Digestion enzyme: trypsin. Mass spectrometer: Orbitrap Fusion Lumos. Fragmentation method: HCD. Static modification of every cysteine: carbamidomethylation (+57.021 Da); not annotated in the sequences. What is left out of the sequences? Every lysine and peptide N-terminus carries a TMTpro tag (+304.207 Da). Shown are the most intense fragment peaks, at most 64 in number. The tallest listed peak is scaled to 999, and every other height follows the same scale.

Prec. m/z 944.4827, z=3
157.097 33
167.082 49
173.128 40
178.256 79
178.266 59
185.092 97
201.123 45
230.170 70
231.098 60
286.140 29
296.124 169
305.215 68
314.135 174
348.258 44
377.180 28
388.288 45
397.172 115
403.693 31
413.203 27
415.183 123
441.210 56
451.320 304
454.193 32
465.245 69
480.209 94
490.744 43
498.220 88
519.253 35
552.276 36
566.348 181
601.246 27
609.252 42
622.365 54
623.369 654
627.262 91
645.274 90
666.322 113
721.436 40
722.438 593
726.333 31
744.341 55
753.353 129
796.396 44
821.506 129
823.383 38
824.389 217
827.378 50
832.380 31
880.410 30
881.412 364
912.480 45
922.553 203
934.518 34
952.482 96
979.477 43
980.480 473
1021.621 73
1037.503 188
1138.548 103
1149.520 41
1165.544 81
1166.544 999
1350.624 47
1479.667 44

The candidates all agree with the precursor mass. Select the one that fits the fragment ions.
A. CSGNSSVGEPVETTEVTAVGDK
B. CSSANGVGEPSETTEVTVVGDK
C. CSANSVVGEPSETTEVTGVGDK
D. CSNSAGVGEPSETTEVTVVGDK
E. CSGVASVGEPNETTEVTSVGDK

Candidate D. A count of matched b and y ions gives 6 for A, 16 for B, 7 for C, 18 for D and 6 for E.

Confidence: 0.99
Peak labels:
451.320	y1 +K
566.348	y2 +D
623.369	y3 +G
722.438	y4 +V
821.506	y5 +V
922.553	y6 +T
1021.621	y7 +V
465.245	b1 +C
552.276	b2 +S
666.322	b3 +N
753.353	b4 +S
824.389	b5 +A
881.412	b6 +G
980.480	b7 +V
1037.503	b8 +G
1166.544	b9 +E
1350.624	b11 +PS
1479.667	b12 +E
1149.520	b9-NH3
796.396	a5
952.482	a7
1138.548	a9
157.097	internal GV
167.082	internal PS-H2O
173.128	internal VT-CO
185.092	internal PS
201.123	internal VT
231.098	internal ET
286.140	internal VGE
296.124	internal EPS-H2O
314.135	internal EPS
415.183	internal PSET
645.274	internal PSETTE
305.215	whole tag